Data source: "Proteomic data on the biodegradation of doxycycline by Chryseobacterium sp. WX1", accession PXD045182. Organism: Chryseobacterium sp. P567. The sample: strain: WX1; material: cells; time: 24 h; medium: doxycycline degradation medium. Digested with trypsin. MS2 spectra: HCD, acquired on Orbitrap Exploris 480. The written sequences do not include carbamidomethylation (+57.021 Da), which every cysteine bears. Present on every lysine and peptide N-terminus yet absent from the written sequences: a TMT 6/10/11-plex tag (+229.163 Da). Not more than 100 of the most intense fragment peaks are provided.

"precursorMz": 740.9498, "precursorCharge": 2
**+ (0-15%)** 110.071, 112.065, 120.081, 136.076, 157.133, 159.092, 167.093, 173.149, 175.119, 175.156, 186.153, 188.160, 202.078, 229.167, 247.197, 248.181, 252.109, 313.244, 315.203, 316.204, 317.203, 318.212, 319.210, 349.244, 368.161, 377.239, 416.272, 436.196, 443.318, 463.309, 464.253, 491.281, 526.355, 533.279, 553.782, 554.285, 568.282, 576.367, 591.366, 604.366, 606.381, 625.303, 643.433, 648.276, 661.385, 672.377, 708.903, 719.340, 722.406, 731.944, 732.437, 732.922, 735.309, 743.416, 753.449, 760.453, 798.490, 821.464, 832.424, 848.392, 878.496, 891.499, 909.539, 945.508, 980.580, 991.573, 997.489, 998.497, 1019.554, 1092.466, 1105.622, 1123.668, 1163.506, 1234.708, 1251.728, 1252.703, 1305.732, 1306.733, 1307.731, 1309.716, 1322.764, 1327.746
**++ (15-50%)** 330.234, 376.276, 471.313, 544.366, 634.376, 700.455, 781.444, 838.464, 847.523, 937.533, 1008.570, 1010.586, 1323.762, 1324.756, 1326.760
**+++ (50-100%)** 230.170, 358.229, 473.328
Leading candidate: QLYFGVAPK, secure
Modified residues: only the fixed ones
Calculated monoisotopic mass: 1479.8855 Da
Precursor mass error: -0.3 ppm
Observed mass: 1479.885 Da
Stretches of unproven order: none
Labelled peaks: immonium F (120.081) | immonium Y (136.076) | cleaved tag (230.170) | a1 (330.234) | b1 (358.229) | internal-YFG (368.161) | y1 (376.276) | a2 (443.318) | b2 (471.313) | y2 (473.328) | y3-H2O (526.355) | y3 (544.366) | a3 (606.381) | b3 (634.376) | y4 (643.433) | y5 (700.455) | prec-H2O++ (731.944) | prec-NH3++ (732.437) | a4 (753.449) | b4 (781.444) | b5 (838.464) | y6 (847.523) | a6 (909.539) | b6 (937.533) | a7 (980.580) | b7 (1008.570) | y7 (1010.586) | b8 (1105.622) | y8 (1123.668)